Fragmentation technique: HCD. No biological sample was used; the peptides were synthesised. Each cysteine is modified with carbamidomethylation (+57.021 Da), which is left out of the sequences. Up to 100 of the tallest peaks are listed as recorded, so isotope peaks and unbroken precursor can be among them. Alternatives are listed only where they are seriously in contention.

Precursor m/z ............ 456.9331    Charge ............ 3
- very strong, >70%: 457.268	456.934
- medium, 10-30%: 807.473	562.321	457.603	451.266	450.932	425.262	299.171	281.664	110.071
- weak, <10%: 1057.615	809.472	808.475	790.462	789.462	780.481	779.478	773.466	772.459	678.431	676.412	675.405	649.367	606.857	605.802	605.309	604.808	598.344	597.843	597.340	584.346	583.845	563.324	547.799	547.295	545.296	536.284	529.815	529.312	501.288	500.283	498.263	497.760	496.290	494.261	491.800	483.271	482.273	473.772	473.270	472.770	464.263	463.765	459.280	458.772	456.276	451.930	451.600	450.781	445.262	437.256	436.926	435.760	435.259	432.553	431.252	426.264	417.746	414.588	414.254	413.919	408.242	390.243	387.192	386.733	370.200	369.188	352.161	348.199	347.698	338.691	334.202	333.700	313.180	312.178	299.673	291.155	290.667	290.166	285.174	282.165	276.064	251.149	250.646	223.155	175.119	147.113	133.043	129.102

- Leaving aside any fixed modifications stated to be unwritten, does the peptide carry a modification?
  No.

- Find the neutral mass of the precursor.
  Multiplying (m/z − 1.00728) by 3 gives a neutral mass of 1367.777 Da.

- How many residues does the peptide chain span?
  Its length is 11 residues.

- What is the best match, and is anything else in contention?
  ETRLPPIHLHR, 99%

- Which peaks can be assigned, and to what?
  456.934 prec+++, 457.268 prec+++ iso1, 457.603 prec+++ iso2, 562.321 y4, 425.262 y3, 281.664 y4++, 299.171 b5++, 807.473 b7, 450.932 prec-H2O+++, 110.071 Imm-H, 451.266 prec-H2O+++ iso1, 347.698 b6++, 413.919 y10+++, 500.283 b4, 472.770 b8++, 312.178 y2, 175.119 y1, 414.254 y10+++ iso1, 808.475 b7 iso1, 563.324 y4 iso1, 779.478 a7, 299.673 b5++ iso1, 435.259 y7++, 451.600 prec-H2O+++ iso2, 282.165 y4++ iso1, 426.264 y3 iso1, 473.270 b8++ iso1, 348.199 b6++ iso1, 675.405 y5, 482.273 b4-H2O, 772.459 y6, 780.481 a7 iso1, 529.312 b9++, 435.760 y7++ iso1, 290.166 b5-H2O++, 597.843 b10++, 501.288 b4 iso1, 414.588 y10+++ iso2, 598.344 int. PIHLH, 251.149 int. IH, 529.815 b9++ iso1, 809.472 b7 iso2, 789.462 b7-H2O, 463.765 b8-H2O++, 597.340 b5, 676.412 y5 iso1, 250.646 b4++, 773.466 y6 iso1, 313.180 y2 iso1, 386.733 y6++, 545.296 y4-NH3, 1057.615 b9, 473.772 b8++ iso2, 790.462 b7-H2O iso1, 338.691 b6-H2O++, 223.155 int. IH-CO, 464.263 b8-H2O++ iso1, 290.667 b5-H2O++ iso1, 369.188 b3-H2O, 491.800 y8++